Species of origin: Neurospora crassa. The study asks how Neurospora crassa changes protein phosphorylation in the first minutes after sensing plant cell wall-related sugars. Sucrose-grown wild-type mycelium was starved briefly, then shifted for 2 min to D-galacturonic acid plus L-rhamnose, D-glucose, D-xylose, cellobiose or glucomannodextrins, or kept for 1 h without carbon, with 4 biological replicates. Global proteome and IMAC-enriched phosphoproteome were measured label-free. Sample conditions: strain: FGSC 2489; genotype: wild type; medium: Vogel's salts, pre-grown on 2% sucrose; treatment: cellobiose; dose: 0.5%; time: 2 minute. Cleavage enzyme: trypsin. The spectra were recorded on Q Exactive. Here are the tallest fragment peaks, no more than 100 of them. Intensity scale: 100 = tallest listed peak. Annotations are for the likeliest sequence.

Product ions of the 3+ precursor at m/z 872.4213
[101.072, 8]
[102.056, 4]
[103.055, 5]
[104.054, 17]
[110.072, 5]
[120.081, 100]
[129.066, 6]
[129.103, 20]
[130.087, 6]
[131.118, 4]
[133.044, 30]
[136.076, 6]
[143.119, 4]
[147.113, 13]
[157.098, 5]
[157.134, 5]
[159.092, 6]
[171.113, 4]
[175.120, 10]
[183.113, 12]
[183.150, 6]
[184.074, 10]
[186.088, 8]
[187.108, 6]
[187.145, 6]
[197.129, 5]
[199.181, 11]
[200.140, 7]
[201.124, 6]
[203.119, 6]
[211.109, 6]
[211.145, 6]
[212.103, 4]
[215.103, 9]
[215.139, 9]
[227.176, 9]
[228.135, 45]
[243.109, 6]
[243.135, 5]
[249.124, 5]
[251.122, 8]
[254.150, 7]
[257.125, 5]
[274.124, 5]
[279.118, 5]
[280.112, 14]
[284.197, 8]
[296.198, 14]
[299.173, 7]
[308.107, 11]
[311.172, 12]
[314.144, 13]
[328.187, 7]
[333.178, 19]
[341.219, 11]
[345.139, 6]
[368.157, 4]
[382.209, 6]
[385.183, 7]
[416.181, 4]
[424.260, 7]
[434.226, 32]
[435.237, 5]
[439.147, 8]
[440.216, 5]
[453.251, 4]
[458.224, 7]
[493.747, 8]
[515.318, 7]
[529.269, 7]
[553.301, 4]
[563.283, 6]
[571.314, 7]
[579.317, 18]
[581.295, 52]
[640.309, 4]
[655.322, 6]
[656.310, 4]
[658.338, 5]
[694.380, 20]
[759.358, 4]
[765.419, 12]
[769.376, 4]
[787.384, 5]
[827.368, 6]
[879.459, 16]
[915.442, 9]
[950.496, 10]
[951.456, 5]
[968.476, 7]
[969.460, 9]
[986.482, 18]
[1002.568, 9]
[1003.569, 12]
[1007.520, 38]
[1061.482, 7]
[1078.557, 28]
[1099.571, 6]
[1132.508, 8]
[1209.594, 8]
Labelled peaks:
147.113 → y1
333.178 → y3
434.226 → y4
581.295 → y5
694.380 → y6
765.419 → y7
879.459 → y8
950.496 → y9
1007.520 → y10
1078.557 → y11
1209.594 → y12
228.135 → b2
341.219 → b3
571.314 → b5
658.338 → b6
787.384 → b7
915.442 → b8
986.482 → b9
1099.571 → b10
129.103 → y1-H2O
130.087 → y1-NH3
563.283 → y5-H2O
211.109 → b2-NH3
424.260 → b4-H2O
553.301 → b5-H2O
769.376 → b7-H2O
968.476 → b9-H2O
969.460 → b9-NH3
200.140 → a2
129.066 → AG internal
186.088 → AN internal
187.145 → LT-CO internal
197.129 → LT-H2O internal
215.139 → LT internal
243.109 → GAN internal
249.124 → FT internal
251.122 → FM-CO internal
257.125 → ANA internal
274.124 → LC[Carbamidomethyl] internal
279.118 → FM internal
280.112 → C[Carbamidomethyl]F-CO internal
299.173 → NAI internal
308.107 → C[Carbamidomethyl]F internal
314.144 → AGAN internal
345.139 → SEQ internal
416.181 → SEQA internal
439.147 → C[Carbamidomethyl]FM internal
458.224 → NLTE internal
101.072 → imm(Q)
102.056 → imm(E)
104.054 → imm(M)
120.081 → imm(F)
133.044 → imm(C(cam))
Peptide: INLTESEQALC[Carbamidomethyl]FMAGANAIFTGEK
How sure: 99%
Molecular formula: C113H179N29O38S2
Calculated monoisotopic mass: 2614.2407 Da
Share of listed intensity explained: 69%
Cleavages seen: 19 of 23
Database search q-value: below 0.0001
Source protein: biotin synthase (bio-1, Q7RXK2)
Species: Neurospora crassa
Measured neutral mass: 2614.242 Da